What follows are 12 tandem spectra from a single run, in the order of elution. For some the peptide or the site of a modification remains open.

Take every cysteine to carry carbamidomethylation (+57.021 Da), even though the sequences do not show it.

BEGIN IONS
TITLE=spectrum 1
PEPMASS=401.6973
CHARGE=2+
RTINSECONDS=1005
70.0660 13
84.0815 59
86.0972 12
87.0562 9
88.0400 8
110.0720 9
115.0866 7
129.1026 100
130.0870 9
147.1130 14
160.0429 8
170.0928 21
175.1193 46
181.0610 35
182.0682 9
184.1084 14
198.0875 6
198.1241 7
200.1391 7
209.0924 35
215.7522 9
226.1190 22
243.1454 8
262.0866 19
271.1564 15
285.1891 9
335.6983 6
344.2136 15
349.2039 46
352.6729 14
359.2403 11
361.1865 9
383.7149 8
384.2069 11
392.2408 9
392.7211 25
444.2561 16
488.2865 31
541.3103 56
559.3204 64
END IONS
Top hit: NM(ox)PPATR
Confidence in the match: 0.45
Next best: something else (0.55)
Assigned peaks: immonium P = 70.0660, a1 = 87.0562, y1 = 175.1193, b2-CH4SO = 198.0875, b2 = 262.0866, y5^2 = 271.1564, y4 = 444.2561, y5 = 541.3103

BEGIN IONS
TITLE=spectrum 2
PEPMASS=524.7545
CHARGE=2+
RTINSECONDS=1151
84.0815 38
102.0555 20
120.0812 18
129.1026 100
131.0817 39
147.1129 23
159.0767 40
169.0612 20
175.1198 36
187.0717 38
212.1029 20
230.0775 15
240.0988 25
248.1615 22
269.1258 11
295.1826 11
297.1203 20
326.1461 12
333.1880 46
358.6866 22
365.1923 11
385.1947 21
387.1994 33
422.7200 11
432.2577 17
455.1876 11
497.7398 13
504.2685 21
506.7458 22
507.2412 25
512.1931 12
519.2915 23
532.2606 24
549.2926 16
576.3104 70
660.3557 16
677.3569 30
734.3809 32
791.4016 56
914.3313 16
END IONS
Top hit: no confident match

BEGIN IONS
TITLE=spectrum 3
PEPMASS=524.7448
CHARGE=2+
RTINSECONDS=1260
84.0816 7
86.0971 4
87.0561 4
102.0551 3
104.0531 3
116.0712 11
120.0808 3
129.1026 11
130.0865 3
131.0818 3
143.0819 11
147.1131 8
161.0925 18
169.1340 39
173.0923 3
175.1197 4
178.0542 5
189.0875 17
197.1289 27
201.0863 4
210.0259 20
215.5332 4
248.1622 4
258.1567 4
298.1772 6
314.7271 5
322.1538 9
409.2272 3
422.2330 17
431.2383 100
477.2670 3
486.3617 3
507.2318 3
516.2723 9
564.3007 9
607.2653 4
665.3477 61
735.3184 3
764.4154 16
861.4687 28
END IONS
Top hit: AELQNASCR
Confidence in the match: 0.55
Next best: something else (0.45)
Assigned peaks: immonium L/I = 86.0971, immonium N = 87.0561, immonium E = 102.0551, a2 = 173.0923, y1 = 175.1197, b2 = 201.0863, y5 = 607.2653, y6 = 735.3184

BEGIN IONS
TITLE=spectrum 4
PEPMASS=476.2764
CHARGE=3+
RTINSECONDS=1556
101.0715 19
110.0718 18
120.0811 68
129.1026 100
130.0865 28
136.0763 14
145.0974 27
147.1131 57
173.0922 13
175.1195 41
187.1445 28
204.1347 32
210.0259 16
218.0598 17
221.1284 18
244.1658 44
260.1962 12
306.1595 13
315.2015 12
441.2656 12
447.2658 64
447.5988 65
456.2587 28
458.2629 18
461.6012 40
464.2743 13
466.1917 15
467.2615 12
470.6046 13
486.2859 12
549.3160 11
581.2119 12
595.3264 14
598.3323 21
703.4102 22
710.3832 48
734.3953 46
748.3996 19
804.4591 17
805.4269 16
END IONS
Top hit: TIRETTIRPPRS
Confidence in the match: 0.60
Next best: something else (0.40)
Assigned peaks: a2 = 187.1445, y4 = 456.2587, y8^2 = 464.2743, precursor-NH3^3 = 470.6046, b8^2 = 486.2859, y5-NH3 = 595.3264, y10-NH3^2 = 598.3323

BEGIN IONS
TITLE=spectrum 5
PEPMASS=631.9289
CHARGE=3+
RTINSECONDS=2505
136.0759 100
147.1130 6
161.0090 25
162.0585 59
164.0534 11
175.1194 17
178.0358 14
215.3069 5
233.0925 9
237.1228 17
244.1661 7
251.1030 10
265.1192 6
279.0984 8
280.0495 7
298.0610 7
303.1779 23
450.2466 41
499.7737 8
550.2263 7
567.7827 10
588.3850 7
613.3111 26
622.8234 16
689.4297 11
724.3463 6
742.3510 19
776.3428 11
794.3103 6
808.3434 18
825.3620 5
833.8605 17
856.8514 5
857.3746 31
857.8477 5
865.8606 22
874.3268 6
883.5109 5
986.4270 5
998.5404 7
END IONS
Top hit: KRGGGDGDGGGESCGGGDGGGK
Confidence in the match: 0.35
Next best: something else (0.65)
Assigned peaks: y1 = 147.1130, y7-H2O^2 = 265.1192, b10 = 857.3746, b21^2 = 874.3268

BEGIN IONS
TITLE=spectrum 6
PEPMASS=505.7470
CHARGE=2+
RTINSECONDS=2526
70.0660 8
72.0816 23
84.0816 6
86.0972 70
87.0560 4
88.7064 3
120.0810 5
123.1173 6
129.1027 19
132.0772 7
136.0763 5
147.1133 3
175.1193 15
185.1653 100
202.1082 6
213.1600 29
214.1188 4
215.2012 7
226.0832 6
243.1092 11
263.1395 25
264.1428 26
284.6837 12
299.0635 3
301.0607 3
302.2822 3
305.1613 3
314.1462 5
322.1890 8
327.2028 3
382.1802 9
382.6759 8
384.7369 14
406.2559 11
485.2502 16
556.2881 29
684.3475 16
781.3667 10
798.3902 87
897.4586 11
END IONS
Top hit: none found
Seems to contain ions of: LVNQAYFR (2+), giving y1 = 175.1193, b2 = 213.1600, y2 = 322.1890, b3 = 327.2028, y3 = 485.2502, y4 = 556.2881, y5 = 684.3475, y6 = 798.3902, y7 = 897.4586

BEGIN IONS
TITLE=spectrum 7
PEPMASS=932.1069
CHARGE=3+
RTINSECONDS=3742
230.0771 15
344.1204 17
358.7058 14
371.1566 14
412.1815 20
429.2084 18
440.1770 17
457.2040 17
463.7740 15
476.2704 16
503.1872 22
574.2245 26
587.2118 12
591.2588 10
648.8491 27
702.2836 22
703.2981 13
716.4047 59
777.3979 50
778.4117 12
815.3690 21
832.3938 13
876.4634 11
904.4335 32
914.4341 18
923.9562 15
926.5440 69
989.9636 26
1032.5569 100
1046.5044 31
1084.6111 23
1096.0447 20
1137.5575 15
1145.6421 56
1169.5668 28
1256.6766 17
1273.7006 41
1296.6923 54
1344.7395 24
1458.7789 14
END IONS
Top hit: GGDNIM(ox)VLCD(me)TYEPDGTPLPTNTRK
Confidence in the match: 0.45
Next best: GGDNIM(ox)VLCDTYE(me)PDGTPLPTNTRK (0.45)
The doubt is over which residue is modified.
Assigned peaks, assuming the first: b3 = 230.0771, b4 = 344.1204, y6^2 = 358.7058, int. PDGT = 371.1566, a5 = 429.2084, b5-NH3 = 440.1770, b5 = 457.2040, y8^2 = 463.7740, b6-NH3 = 587.2118, y12^2 = 648.8491, y6 = 716.4047, y8 = 926.5440, y17^2 = 989.9636, y18^2 = 1046.5044, y10 = 1084.6111, y19^2 = 1096.0447, y20-CH4SO^2 = 1137.5575, y20^2 = 1169.5668, y12 = 1296.6923
Probably mixed in: YGANNAQIVGVSVDSIEK (2+), giving y4 = 476.2704, y7 = 777.3979, b8 = 832.3938, y8 = 876.4634, y10 = 1032.5569, y11 = 1145.6421, y12 = 1273.7006, y13 = 1344.7395, y14 = 1458.7789

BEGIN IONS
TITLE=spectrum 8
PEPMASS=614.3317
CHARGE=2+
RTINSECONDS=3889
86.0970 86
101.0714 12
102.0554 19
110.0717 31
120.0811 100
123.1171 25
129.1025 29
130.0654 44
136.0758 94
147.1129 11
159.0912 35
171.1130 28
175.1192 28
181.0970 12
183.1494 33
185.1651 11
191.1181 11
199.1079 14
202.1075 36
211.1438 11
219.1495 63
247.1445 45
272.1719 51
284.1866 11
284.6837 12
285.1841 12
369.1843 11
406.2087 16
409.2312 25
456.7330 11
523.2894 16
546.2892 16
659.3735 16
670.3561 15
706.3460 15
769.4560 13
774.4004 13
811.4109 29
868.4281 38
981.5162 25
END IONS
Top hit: VFLGPTFYQR
Confidence in the match: 0.60
Next best: something else (0.40)
Assigned peaks: immonium L/I = 86.0970, immonium Q = 101.0714, immonium F = 120.0811, immonium Y = 136.0758, int. LG = 171.1130, y1 = 175.1192, int. PT-H2O = 181.0970, int. PT = 199.1079, a2 = 219.1495, b2 = 247.1445, y6^2 = 406.2087, y6 = 811.4109, y7 = 868.4281, y8 = 981.5162

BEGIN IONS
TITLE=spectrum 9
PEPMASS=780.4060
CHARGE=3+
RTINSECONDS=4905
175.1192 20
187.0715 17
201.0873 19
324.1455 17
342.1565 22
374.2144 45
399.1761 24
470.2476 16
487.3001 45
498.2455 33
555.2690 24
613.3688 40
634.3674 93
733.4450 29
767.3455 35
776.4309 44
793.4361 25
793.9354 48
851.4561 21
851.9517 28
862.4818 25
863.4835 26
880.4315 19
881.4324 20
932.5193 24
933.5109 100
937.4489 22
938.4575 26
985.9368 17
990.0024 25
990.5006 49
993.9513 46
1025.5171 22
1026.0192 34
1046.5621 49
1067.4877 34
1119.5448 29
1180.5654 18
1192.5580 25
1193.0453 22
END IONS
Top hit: GFVDGYKADNLINGVYPIIDR
Confidence in the match: 0.90
Next best: -
Modifications: none
Formula: C107H163N27O32
Share of listed intensity explained: 18%
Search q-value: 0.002
Assigned peaks: y1 = 175.1192, y5 = 613.3688, y6 = 776.4309, y8 = 932.5193, y9 = 1046.5621, b10 = 1067.4877, b11 = 1180.5654
Probably mixed in: GFHGVGPDLGEANYDWRNPVAEVFIARQ (4+), giving b3 = 342.1565, y3 = 374.2144, b4 = 399.1761, y4 = 487.3001, b5 = 498.2455, b6 = 555.2690, y5 = 634.3674, b8 = 767.3455, y7 = 862.4818, b9 = 880.4315, y8 = 933.5109, b10 = 937.4489

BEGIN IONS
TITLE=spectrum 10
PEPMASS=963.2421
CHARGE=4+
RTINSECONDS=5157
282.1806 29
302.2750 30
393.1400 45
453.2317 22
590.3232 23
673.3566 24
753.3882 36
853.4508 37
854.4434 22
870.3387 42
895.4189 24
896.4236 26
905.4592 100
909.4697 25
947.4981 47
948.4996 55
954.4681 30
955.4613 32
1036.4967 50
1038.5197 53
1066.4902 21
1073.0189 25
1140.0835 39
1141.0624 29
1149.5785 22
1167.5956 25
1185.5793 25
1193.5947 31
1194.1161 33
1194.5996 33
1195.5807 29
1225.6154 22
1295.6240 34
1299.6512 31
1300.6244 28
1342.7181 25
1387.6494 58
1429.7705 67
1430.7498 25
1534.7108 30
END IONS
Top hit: VISVPVPGVDDEAGEPQQEQTIEAVLIMPPHQGGGGAK
Confidence in the match: 0.60
Next best: something else (0.40)
Assigned peaks: b3-H2O = 282.1806, y10^2 = 453.2317, y10 = 905.4592, y11 = 1036.4967, y12 = 1149.5785

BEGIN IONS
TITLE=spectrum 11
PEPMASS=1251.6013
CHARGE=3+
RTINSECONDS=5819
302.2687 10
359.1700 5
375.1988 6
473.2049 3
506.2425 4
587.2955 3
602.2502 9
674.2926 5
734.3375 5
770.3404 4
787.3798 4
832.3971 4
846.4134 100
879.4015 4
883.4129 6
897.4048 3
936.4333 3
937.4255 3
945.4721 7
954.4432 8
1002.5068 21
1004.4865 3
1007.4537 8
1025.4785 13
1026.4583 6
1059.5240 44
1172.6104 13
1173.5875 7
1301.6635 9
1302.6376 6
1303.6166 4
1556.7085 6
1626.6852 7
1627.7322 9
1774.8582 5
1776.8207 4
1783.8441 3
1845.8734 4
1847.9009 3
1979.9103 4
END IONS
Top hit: TWAFVEYGAPEM(ox)VEPAIAGSESLELGGVPCTVEAR(me)
Confidence in the match: 0.90
Next best: -
Modifications: oxidation on M12 and methylation on R35
Formula: C166H254N40O55S2
Share of listed intensity explained: 76%
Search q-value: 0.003
Assigned peaks: b3 = 359.1700, int. PEM(ox)V = 473.2049, b4 = 506.2425, b5-H2O = 587.2955, int. PEM(ox)VE = 602.2502, b6 = 734.3375, y7 = 846.4134, b7-H2O = 879.4015, b7 = 897.4048, b8-H2O = 936.4333, y8 = 945.4721, b8 = 954.4432, y9 = 1002.5068, b9-H2O = 1007.4537, b9 = 1025.4785, y10 = 1059.5240, y11 = 1172.6104, y12 = 1301.6635, b14 = 1626.6852, y17 = 1774.8582, b16-H2O = 1776.8207, y18 = 1845.8734

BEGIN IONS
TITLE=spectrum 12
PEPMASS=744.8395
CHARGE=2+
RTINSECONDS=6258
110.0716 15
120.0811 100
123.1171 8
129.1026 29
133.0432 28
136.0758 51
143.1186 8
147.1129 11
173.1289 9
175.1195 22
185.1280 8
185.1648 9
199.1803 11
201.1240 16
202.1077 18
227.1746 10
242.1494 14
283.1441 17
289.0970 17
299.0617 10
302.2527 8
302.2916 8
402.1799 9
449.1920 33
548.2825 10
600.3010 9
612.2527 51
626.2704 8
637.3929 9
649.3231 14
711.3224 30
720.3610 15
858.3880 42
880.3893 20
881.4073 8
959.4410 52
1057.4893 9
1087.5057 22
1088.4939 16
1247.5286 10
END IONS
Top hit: no peptide assigned

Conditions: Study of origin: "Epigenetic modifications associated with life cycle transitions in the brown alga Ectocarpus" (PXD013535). The biological material was derived from Ectocarpus siliculosus. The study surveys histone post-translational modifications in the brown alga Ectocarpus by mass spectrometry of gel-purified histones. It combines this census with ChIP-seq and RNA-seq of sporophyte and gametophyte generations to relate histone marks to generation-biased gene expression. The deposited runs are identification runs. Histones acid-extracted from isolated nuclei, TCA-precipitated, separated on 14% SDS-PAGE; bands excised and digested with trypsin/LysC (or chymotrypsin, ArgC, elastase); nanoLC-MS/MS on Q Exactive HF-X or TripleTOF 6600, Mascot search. Sample details: strain: Ec32; material: histones from isolated nuclei; extract: acid-extracted histones, SDS-PAGE gel band, protease digest. Proteins were cut into peptides with trypsin. Instrument: Q Exactive HF-X, HCD.